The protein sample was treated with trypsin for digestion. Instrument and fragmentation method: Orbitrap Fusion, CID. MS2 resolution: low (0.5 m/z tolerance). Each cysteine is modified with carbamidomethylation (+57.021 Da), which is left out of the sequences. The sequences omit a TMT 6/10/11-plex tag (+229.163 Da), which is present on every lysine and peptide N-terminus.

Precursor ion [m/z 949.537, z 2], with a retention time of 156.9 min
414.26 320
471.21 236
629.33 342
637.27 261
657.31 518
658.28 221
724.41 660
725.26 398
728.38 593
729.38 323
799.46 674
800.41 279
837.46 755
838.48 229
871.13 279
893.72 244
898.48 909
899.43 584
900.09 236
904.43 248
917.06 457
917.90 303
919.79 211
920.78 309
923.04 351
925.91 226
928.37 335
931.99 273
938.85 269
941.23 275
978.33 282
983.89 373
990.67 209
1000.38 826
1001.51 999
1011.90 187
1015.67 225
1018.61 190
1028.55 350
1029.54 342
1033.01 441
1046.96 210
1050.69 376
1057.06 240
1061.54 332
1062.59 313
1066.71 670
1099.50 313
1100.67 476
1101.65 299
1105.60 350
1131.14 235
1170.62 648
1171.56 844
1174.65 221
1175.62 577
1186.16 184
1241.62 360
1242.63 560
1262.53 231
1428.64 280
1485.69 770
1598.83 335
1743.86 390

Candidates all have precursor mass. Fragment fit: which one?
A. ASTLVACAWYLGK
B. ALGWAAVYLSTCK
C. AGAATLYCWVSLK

ALGWAAVYLSTCK, labeled B. Matched fragment ions of the b and y series: 1 for A, 15 for B and 1 for C.

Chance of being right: 99%
Interpreted peaks:
- y3, 637.27
- y4, 724.41
- y5, 837.46
- y6, 1000.38
- y7, 1099.50
- y8, 1170.62
- y9, 1241.62
- b2, 414.26
- b3, 471.21
- b4, 657.31
- b5, 728.38
- b6, 799.46
- b7, 898.48
- b8, 1061.54
- b9, 1174.65
- a4, 629.33
- b4 M+1, 658.28
- y4 M+1, 725.26
- b5 M+1, 729.38
- b6 M+1, 800.41
- y5 M+1, 838.48
- b7 M+1, 899.43